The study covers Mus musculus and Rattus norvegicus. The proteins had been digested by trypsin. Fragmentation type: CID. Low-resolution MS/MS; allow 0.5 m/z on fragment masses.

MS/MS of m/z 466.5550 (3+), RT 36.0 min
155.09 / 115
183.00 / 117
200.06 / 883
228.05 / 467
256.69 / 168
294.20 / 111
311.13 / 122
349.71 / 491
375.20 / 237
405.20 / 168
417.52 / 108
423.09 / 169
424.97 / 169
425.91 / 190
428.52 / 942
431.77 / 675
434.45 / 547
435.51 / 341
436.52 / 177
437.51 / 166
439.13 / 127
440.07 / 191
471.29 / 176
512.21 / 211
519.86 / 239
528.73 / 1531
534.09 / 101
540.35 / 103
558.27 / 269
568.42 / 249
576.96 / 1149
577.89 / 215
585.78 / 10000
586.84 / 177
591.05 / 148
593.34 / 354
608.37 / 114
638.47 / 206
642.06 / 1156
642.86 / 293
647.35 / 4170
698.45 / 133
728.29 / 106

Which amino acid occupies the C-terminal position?
It is arginine (R).

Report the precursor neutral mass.
Using (m/z − 1.00728) × 3, the mass is 1396.643 Da.

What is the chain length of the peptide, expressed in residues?
11 amino acid residues.

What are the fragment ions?
375.20 y3 +TVR, 349.71 y5++ +WH, 528.73 y8++ +DNE, 585.78 y9++ +N, 642.06 y10++ +L, 428.52 y10+++, 228.05 b2 +NL, 519.86 y8-H2O++, 576.96 y9-H2O++, 200.06 a2

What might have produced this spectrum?
NLNDNEWHTVR
Estimated confidence: high

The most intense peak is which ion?
m/z 585.78 is y9++: the last 9 residues (NDNEWHTVR), charge 2+.

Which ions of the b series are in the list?
b2.

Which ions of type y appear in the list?
y3, y5, y8, y9 and y10.